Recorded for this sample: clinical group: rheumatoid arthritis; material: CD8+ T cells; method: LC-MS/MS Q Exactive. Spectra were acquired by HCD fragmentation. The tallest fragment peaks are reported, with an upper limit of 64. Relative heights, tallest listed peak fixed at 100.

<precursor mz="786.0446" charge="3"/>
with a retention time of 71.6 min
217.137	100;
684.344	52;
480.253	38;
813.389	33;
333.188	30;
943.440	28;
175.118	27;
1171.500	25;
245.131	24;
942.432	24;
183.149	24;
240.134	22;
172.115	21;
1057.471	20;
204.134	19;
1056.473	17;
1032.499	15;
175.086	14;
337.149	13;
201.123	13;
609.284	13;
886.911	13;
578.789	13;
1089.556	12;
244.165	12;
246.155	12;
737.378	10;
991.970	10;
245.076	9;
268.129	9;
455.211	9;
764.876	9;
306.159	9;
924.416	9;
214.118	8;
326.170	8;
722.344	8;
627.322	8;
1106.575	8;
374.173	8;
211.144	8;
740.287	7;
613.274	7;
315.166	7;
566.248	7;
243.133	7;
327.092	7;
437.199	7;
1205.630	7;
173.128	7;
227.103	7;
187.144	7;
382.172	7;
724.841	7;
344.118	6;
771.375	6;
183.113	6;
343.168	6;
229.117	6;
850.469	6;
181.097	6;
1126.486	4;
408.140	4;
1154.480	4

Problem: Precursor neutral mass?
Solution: The value is 2355.112 Da, the product of (m/z − 1.00728) and 3.

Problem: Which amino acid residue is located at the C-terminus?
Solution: Residue: lysine (K).

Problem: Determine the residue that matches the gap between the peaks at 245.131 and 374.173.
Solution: The distance between the peaks is 129.042, which fits the residue mass of glutamate (E), 129.043.

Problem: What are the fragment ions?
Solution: 204.134 y2; 480.253 y4; 609.284 y5; 737.378 y6; 850.469 y7; 1106.575 y9; 1205.630 y10; 764.876 y12++; 886.911 y14++; 943.440 y15++; 991.970 y16++; 245.131 b2; 374.173 b3; 315.166 y3-H2O; 1089.556 y9-NH3; 217.137 a2; 326.170 PID internal; 408.140 DEY internal; 455.211 EPID internal

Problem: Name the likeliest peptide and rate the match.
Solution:
- MIEPIDEYC[Carbamidomethyl]VQQLKEFEGK [99%]

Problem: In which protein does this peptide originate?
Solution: Heat shock protein HSP 90-alpha (HSP90AA1, P07900), residues 521 to 539.

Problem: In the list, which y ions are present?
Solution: y2, y4, y5, y6, y7, y9, y10, y12, y14, y15 and y16.